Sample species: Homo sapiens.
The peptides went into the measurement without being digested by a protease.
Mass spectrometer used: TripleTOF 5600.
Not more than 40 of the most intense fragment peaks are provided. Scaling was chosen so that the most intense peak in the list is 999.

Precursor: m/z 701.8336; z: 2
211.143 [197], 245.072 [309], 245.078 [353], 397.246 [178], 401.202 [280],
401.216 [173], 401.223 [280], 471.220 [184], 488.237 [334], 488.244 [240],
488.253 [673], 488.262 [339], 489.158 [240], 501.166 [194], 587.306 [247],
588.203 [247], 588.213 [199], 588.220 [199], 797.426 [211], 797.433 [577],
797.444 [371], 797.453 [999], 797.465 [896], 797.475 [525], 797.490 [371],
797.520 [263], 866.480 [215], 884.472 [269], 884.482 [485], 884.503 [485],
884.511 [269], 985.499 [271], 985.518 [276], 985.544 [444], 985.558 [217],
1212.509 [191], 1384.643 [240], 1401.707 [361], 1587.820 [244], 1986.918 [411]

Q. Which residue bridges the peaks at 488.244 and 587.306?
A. The match is valine (V): gap 99.062, residue mass 99.068.

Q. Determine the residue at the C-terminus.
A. Arginine, i.e. R.

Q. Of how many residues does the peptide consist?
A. The peptide is 12 residues long.

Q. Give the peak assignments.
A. {"y3": 401.22, "y4": 488.24, "y5": 587.31, "y7": 797.45, "y8": 884.48, "y9": 985.54, "y4-NH3": 471.22, "y8-H2O": 866.48, "b4-H2O": 501.17, "b5-H2O": 588.20, "int(SPLV)": 397.25}

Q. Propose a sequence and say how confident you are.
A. (ac)-MDETSPLVSPER
Estimated confidence: 0.99

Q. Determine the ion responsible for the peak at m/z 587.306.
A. Ion y5 is the peak at m/z 587.306: the last 5 residues (VSPER), charge 1+.